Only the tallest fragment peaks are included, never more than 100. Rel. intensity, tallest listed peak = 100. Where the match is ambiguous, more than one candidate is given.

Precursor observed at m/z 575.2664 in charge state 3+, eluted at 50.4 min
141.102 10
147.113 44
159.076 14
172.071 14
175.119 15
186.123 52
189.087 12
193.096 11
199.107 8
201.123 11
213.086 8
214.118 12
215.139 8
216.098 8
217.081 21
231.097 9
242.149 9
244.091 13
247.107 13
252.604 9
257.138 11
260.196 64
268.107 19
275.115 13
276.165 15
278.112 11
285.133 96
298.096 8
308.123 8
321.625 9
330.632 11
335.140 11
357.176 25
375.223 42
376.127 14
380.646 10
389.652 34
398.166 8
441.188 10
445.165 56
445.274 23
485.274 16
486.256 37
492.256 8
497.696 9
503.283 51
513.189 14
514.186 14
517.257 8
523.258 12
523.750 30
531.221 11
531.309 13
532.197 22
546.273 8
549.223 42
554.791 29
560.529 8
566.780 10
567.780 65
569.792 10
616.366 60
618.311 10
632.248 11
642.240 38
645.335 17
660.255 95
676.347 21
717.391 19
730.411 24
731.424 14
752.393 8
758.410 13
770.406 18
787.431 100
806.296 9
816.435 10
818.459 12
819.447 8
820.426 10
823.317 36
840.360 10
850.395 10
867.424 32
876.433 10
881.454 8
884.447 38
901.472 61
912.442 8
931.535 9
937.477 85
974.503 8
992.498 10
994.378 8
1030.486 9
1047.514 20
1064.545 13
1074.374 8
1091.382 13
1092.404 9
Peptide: FHC[Carbamidomethyl]SQYNGNLQDLK
Estimated confidence: 0.99
Modified residues: carbamidomethylation on C3; Molecular formula: C74H110N22O24S; Precursor mass error: -0.6 ppm; Intensity explained: 53%; Species: Homo sapiens; Precursor neutral mass: 1722.777 Da
Ions assigned:
y1 147.113
NG internal 172.071
SQ internal 216.098
LQ internal 242.149
QD internal 244.091
a2 257.138
y2 260.196
YN internal 278.112
b2 285.133
HC[Carbamidomethyl] internal 298.096
b5-H2O++ 321.625
b5++ 330.632
LQD internal 357.176
y3 375.223
C[Carbamidomethyl]SQ internal 376.127
b3 445.165
y4-H2O 485.274
y4-NH3 486.256
b8++ 497.696
y4 503.283
HC[Carbamidomethyl]SQ internal 513.189
b4-H2O 514.186
b4 532.197
y5 616.366
b5-H2O 642.240
b5 660.255
y6 730.411
y7-NH3 770.406
y7 787.431
b6-NH3 806.296
b6 823.317
y8-NH3 884.447
y8 901.472
b8 994.378
y9-NH3 1047.514
y9 1064.545

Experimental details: Origin (species): Homo sapiens. The sample: strain: NB4; material: cells; medium: RPMI-1640; method: label-free nanoLC-MS/MS, Q Exactive, Top10 HCD. MS/MS fragmentation: HCD.